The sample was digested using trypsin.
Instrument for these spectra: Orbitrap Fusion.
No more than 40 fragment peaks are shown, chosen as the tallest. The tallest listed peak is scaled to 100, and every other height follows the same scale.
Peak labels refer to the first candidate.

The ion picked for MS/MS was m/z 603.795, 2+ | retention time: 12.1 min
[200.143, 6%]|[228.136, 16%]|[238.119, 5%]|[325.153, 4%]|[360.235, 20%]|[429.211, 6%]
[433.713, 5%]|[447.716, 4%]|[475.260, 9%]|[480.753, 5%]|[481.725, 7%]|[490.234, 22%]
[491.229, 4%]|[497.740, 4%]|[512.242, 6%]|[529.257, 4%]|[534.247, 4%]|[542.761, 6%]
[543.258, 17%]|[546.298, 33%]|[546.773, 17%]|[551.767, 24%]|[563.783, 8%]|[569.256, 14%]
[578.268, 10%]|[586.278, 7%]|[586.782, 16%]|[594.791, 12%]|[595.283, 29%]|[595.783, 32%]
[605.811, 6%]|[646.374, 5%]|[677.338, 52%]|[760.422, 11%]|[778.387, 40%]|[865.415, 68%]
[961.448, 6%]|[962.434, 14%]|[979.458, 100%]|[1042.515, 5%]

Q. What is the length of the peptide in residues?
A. Its length is 11 residues.

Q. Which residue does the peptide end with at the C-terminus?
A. Arginine, i.e. R.

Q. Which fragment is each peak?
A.
228.136  b2
325.153  b3-NH3
360.235  y3
429.211  b4
475.260  y4
481.725  y9-NH3++
490.234  y9++
512.242  b5-H2O
546.298  y5
546.773  y10++
594.791  precursor-H2O++
595.283  precursor-NH3++
595.783  precursor-NH3++ iso1
677.338  y6
778.387  y7
865.415  y8
961.448  y9-H2O
962.434  y9-NH3
979.458  y9

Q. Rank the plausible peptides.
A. NLNSTMADGKR (0.99)

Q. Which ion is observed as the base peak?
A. The ion at m/z 979.458 is y9, corresponding to the last 9 residues (NSTMADGKR), charge 1+.

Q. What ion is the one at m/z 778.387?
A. m/z 778.387 is y7: the last 7 residues (TMADGKR), charge 1+.

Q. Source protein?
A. TonB-dependent Receptor Plug Domain protein (BB050_02337, A0AAC9D0M6, Flavobacterium anhuiense), residues 945 to 955; the same sequence is also encoded elsewhere (other genes: 1).